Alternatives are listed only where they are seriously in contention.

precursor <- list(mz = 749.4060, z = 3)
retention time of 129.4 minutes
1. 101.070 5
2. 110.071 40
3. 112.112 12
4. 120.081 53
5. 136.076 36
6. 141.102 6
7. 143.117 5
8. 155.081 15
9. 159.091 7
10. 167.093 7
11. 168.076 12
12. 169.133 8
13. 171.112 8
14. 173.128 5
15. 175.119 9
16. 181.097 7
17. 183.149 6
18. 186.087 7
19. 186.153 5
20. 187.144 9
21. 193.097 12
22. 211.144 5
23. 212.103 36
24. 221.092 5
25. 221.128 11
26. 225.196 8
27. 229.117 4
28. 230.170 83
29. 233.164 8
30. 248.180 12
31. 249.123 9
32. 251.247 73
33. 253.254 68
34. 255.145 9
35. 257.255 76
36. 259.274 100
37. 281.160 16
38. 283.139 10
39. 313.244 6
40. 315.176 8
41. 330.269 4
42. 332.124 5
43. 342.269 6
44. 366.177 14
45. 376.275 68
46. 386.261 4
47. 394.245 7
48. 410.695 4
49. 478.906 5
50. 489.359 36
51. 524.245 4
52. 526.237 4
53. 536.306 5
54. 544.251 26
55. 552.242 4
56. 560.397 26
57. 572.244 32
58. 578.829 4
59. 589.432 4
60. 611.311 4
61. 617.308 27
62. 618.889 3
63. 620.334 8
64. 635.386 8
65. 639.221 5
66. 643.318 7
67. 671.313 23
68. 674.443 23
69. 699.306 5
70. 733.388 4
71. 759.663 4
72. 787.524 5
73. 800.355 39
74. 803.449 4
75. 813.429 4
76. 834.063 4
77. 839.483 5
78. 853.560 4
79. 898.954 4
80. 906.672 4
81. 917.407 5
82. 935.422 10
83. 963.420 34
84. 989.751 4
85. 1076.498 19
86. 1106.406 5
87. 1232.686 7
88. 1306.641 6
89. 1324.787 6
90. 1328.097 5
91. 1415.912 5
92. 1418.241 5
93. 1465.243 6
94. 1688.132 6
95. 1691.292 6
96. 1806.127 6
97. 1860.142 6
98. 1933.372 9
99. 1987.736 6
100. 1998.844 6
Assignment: TFADHVEYIPGGATLNAIK(tmt) (prob. 99%)
Molecular formula: C100[13C]4H161N24[15N]O30 | Monoisotopic mass: 2245.1946 Da | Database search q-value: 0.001 | Order taken from the database: T1-F2, A3-H5, P10-T14
Identified fragments:
- 376.275: y1
- 489.359: y2
- 560.397: y3
- 674.443: y4
- 787.524: y5
- 249.123: b2
- 572.244: b5
- 671.313: b6
- 800.355: b7
- 963.420: b8
- 1076.498: b9
- 221.128: a2
- 544.251: a5
- 643.318: a6
- 935.422: a8
- 186.087: internal-GGA
- 212.103: internal-PGG
- 283.139: internal-PGGA
- 366.177: internal-HVE
- 110.071: imm. H
- 120.081: imm. F
- 136.076: imm. Y
- 230.170: intact tag

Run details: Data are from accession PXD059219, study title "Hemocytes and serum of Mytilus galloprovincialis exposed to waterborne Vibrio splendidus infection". Sample species: Mytilus galloprovincialis. The sample: run type: fraction series; material: hemocytes; tmt mix: 5 control and 5 Vibrio splendidus infected pools; fraction: high pH fraction 5. The proteins underwent trypsin digestion. What were the spectra measured on? LTQ Orbitrap Elite.